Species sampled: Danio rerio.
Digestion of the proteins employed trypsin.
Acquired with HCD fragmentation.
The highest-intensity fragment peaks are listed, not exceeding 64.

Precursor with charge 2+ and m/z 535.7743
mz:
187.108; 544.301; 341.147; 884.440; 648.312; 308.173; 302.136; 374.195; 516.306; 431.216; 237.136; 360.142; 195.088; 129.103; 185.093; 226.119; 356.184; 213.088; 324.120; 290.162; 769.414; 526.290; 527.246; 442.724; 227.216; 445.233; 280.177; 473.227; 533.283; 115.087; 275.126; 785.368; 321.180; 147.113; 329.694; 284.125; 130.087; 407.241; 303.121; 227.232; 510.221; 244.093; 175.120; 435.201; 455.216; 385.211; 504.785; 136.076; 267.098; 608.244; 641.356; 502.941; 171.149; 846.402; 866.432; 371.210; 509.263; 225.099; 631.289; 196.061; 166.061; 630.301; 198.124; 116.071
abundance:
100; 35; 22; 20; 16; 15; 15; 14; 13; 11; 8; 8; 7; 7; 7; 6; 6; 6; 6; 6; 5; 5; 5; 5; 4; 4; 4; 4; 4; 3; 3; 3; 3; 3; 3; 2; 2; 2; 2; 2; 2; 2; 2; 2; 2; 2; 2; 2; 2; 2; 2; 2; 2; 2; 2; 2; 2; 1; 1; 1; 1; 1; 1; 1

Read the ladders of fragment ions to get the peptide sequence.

The precursor is at m/z 535.7743, its charge is 2+, and its neutral mass is 1069.534 Da.

y-ion series, C-terminus onward, starting at 19.018 (water plus a proton):
y2 187.108: +168.090 = tentatively A + P, order unknown
y3 302.136: +115.028 = D
y5 527.246: +225.110 = tentatively P + Q, order unknown
Difference between MH+ and the last y ion: 543.30 = a stretch of undetermined residues

For the b series, read from the N-terminus and start from a proton (1.007):
b2 237.136: +236.129 = tentatively H + V, order unknown
b3 374.195: +137.059 = H
b4 431.216: +57.021 = G
b5 544.301: +113.085 = L/I
b6 641.356: +97.055 = P
b7 769.414: +128.058 = Q
b8 884.440: +115.026 = D
Taking water and the last b ion from MH+ leaves 168.09 = tentatively A + P, order unknown

So far the sequence reads [gap 236.129]HGLPQD[gap 168.090], with masses in place of the unread parts. L = Leu or Ile.

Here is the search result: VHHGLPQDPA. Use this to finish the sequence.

236.129 = VH (calculated 236.127)
168.090 = PA (calculated 168.090)
Peptide mass: 1069.530 Da (calculated).

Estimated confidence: 0.99
Assigned peaks: internal-DP-CO at 185.093, y2 at 187.108, internal-HG at 195.088, internal-PQ-CO at 198.124, internal-DP at 213.088, internal-PQ at 226.119, b2 at 237.136, internal-QD at 244.093, internal-HH at 275.126, y3-H2O at 284.125, y3 at 302.136, internal-HGL at 308.173, b6 2+ at 321.180, internal-PQD at 341.147, b3-H2O at 356.184, b3 at 374.195, b7 2+ at 385.211, b4 at 431.216, b8 2+ at 442.724, internal-HHGL at 445.233, y5-NH3 at 510.221, a5 at 516.306, b5-H2O at 526.290, y5 at 527.246, b5 at 544.301, b6 at 641.356, b7 at 769.414, b8-H2O at 866.432, b8 at 884.440